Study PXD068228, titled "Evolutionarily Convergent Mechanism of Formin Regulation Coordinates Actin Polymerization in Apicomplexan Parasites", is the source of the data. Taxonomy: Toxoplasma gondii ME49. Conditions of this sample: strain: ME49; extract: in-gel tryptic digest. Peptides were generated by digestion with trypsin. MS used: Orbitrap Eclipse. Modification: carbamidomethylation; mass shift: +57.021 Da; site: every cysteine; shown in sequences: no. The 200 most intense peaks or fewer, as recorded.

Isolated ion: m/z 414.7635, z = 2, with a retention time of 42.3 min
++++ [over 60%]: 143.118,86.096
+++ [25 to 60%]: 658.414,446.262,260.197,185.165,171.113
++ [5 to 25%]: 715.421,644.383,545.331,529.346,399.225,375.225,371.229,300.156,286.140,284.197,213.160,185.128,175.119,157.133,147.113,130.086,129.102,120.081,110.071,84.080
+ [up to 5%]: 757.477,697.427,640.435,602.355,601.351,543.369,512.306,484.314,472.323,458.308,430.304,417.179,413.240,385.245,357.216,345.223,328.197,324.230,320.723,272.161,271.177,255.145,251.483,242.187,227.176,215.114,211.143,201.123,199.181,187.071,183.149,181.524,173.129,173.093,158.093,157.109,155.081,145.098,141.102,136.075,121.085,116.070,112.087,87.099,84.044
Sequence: AVLVADIK 99%
Monoisotopic mass: 827.5117 Da
Bonds covered: 7 of 7
Protein: Glycerol-3-phosphate-acyltransferase (TGRH88_072770, A0A7J6K375)
Position in protein: 970-977
Protein's organism: Toxoplasma gondii
Precursor neutral mass: 827.512 Da
Ion assignments: 147.113: y1+; 260.197: y2+; 375.225: y3+; 446.262: y4+; 545.331: y5+; 658.414: y6+; 757.477: y7+; 171.113: b2+; 284.197: b3+; 129.102: y1-H2O+; 130.086: y1-NH3+; 242.187: y2-H2O+; 357.216: y3-H2O+; 143.118: a2+; 185.165: VL-CO internal; 187.071: AD internal; 213.160: VL internal; 286.140: VAD internal; 300.156: ADI internal; 399.225: LVAD internal; 84.080: immonium K-NH3; 86.096: immonium L/I; 87.099: immonium L/I isotope